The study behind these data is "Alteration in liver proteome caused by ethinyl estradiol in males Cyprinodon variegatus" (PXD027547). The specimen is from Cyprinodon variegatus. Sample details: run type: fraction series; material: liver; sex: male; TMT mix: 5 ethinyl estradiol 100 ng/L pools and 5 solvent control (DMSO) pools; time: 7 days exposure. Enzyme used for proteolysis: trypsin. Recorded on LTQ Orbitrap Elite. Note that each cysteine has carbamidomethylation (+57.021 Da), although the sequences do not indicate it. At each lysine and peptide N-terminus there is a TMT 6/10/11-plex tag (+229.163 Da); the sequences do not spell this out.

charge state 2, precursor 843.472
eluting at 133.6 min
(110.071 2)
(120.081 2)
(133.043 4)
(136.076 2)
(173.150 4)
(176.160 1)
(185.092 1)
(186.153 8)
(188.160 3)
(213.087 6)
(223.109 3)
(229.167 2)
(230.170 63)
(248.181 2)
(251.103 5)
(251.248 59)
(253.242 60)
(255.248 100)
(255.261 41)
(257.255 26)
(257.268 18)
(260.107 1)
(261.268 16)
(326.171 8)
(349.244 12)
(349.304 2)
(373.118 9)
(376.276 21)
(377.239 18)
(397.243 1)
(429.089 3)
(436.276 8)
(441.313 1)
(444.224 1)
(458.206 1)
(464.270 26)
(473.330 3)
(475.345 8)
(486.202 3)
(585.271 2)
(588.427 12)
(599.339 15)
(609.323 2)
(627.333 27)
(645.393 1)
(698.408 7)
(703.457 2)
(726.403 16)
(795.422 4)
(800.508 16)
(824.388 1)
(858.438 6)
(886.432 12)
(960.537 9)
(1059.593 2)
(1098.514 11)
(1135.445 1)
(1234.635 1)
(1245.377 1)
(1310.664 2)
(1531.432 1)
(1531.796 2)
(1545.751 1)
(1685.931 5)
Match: FSYVCPDLVK [0.99]
Mods: only the fixed ones
Calculated mass: 1684.9264 Da
Explained intensity: 46%
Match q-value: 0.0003
Precursor neutral mass: 1684.929 Da
Order taken from the database: none
Annotated peaks:
(110.071 2) none
(120.081 2) imm. F
(133.043 4) imm. C(cam)
(136.076 2) imm. Y
(173.150 4) none
(176.160 1) none
(185.092 1) none
(186.153 8) none
(188.160 3) none
(213.087 6) none
(223.109 3) none
(229.167 2) none
(230.170 63) intact tag
(248.181 2) none
(251.103 5) none
(251.248 59) none
(253.242 60) none
(255.248 100) none
(255.261 41) none
(257.255 26) none
(257.268 18) none
(260.107 1) none
(261.268 16) none
(326.171 8) internal PDL
(349.244 12) a(1)
(349.304 2) none
(373.118 9) internal CPD
(376.276 21) y(1)
(377.239 18) b(1)
(397.243 1) none
(429.089 3) none
(436.276 8) a(2)
(441.313 1) none
(444.224 1) none
(458.206 1) none
(464.270 26) b(2)
(473.330 3) none
(475.345 8) y(2)
(486.202 3) internal CPDL
(585.271 2) none
(588.427 12) y(3)
(599.339 15) a(3)
(609.323 2) b(3)-H2O
(627.333 27) b(3)
(645.393 1) none
(698.408 7) a(4)
(703.457 2) y(4)
(726.403 16) b(4)
(795.422 4) none
(800.508 16) y(5)
(824.388 1) none
(858.438 6) a(5)
(886.432 12) b(5)
(960.537 9) y(6)
(1059.593 2) none
(1098.514 11) b(7)
(1135.445 1) none
(1234.635 1) none
(1245.377 1) none
(1310.664 2) b(9)
(1531.432 1) none
(1531.796 2) none
(1545.751 1) none
(1685.931 5) p